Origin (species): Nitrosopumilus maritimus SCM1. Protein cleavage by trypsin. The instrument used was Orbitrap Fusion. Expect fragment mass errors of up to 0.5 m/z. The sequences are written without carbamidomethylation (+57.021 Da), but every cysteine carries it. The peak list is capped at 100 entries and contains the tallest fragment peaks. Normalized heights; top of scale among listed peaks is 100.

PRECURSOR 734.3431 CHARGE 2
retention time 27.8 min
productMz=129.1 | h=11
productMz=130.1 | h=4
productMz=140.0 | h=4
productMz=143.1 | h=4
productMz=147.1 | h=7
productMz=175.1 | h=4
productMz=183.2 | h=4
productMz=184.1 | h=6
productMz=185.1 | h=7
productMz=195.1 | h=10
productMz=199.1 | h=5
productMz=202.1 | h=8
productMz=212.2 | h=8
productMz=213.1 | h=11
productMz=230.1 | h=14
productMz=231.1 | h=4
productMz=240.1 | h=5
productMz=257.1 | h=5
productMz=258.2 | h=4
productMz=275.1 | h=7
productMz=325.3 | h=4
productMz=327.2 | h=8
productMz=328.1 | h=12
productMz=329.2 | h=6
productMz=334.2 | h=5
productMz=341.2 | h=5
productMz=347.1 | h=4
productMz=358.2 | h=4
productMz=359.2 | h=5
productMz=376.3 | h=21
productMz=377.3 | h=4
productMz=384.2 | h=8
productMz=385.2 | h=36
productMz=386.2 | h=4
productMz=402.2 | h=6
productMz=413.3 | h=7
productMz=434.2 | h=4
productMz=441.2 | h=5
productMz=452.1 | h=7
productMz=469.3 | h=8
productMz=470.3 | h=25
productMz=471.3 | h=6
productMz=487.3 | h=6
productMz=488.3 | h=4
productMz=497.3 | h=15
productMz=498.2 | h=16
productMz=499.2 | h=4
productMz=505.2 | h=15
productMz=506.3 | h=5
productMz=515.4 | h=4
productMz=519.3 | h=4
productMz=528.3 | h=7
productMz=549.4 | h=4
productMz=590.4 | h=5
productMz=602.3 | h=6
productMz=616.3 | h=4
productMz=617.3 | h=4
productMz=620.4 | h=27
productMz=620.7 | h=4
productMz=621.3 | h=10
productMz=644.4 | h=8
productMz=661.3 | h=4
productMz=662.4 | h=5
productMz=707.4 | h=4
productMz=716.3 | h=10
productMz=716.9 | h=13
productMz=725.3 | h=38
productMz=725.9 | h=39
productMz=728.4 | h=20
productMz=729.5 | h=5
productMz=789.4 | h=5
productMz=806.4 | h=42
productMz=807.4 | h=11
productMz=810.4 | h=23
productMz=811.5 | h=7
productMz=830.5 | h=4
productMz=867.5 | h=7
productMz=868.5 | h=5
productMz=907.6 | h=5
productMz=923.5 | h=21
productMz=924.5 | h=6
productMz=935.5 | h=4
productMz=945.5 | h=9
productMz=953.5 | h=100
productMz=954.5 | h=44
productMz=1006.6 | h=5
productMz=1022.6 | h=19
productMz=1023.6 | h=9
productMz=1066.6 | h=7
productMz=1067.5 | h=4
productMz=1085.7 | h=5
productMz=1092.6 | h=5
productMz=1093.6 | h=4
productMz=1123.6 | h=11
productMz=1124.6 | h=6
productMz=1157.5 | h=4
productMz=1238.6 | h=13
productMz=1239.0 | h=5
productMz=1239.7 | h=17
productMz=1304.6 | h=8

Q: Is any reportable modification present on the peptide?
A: Nope.

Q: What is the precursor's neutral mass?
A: M = (m/z − 1.00728) × 2 = 1466.672 Da.

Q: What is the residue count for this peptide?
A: Length: 12 residues.

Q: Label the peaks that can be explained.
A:
ion	m/z
y1-H2O	129.1
y1	147.1
a2	202.1
b2-H2O	212.2
b2-NH3	213.1
b2	230.1
y2	275.1
b3-H2O	327.2
b3-NH3	328.1
y3-H2O	358.2
y3-NH3	359.2
y3	376.3
y3 iso1	377.3
b4-H2O	384.2
b4-NH3	385.2
b4-NH3 iso1	386.2
b4	402.2
b5-H2O	497.3
b5-NH3	498.2
b5-NH3 iso1	499.2
y4	505.2
y4 iso1	506.3
b5	515.4
y5-H2O	602.3
y5	620.4
b6-H2O	644.4
b6	662.4
precursor-H2O++	725.3
y6-NH3	789.4
y6	806.4
y6 iso1	807.4
b7-H2O	830.5
b8-H2O	945.5
y7	953.5
y7 iso1	954.5
y8	1066.6
y8 iso1	1067.5
b9	1092.6
b9 iso1	1093.6
y9	1123.6
y9 iso1	1124.6
y10	1238.6
b11-NH3	1304.6

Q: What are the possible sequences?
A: QTDGIFWDETQK [0.99]

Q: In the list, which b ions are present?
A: b2, b4, b5, b6 and b9.

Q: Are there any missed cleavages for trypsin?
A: No, none.

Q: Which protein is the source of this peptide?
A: Isocitrate dehydrogenase (NAD(+)) (Nmar_1379, A9A2N6), residues 181 to 192.